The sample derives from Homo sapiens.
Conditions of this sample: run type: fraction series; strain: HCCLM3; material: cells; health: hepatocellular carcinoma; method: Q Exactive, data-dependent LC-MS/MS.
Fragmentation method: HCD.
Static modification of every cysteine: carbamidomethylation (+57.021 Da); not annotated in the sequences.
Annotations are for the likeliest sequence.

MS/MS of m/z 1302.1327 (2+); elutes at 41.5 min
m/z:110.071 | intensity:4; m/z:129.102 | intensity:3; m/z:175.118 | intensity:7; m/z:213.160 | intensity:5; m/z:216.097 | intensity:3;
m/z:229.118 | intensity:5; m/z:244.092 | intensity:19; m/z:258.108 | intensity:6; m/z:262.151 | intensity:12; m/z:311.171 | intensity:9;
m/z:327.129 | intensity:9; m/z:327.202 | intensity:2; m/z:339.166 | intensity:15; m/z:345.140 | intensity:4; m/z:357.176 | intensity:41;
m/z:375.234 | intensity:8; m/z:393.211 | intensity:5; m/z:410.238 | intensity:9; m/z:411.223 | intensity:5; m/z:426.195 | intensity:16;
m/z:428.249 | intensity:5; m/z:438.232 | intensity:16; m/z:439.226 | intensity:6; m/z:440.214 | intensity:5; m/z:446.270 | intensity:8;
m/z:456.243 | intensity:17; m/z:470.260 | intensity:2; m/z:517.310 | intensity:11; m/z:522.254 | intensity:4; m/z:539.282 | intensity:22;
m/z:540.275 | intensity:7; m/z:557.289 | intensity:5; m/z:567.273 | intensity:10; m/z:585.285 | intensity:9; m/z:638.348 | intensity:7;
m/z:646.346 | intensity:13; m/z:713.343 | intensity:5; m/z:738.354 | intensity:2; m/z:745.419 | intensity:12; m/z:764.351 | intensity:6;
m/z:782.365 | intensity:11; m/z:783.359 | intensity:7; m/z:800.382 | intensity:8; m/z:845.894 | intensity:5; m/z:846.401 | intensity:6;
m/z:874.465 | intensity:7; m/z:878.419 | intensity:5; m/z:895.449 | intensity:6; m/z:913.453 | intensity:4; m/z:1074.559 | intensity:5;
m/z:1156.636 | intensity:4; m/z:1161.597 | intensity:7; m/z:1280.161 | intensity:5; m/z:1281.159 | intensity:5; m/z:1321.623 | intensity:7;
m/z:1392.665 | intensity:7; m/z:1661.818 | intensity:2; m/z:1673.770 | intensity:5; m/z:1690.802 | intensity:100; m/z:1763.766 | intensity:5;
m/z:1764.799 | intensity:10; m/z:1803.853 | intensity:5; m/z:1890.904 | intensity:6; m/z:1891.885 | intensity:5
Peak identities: 175.118 = y(1) +R, 262.151 = y(2) +S, 375.234 = y(3) +I, 446.270 = y(4) +A, 517.310 = y(5) +A, 646.346 = y(6) +E, 745.419 = y(7) +V, 874.465 = y(8) +E, 1074.559 = y(10) +SL, 1161.597 = y(11) +S, 1321.623 = y(12) +C, 1392.665 = y(13) +A, 1690.802 = y(16) +PSN, 845.894 = y(16) 2+, 1890.904 = y(18) +SI, 244.092 = b(2) +EN, 357.176 = b(3) +L, 456.243 = b(4) +V, 585.285 = b(5) +E, 713.343 = b(6) +Q, 800.382 = b(7) +S, 913.453 = b(8) +I, 1673.770 = y(16)-NH3, 339.166 = b(3)-H2O, 438.232 = b(4)-H2O, 439.226 = b(4)-NH3, 567.273 = b(5)-H2O, 782.365 = b(7)-H2O, 783.359 = b(7)-NH3, 895.449 = b(8)-H2O, 216.097 = a(2), 428.249 = a(4), 557.289 = a(5), 213.160 = internal LV, 229.118 = internal VE, 258.108 = internal EQ, 327.129 = internal EQS-H2O, 327.202 = internal NLV, 345.140 = internal EQS, 470.260 = internal LVEQ, 846.401 = y(16) 2+ M+1
Sequence: ENLVEQSIPSNACSSLEVEAAISR, probability 99%
Formula: C107H179N31O42S
Precursor error: -1.4 ppm
Protein: Targeting protein for Xklp2 (TPX2, Q9ULW0)
Position in protein: 88-111
Neutral mass: 2602.251 Da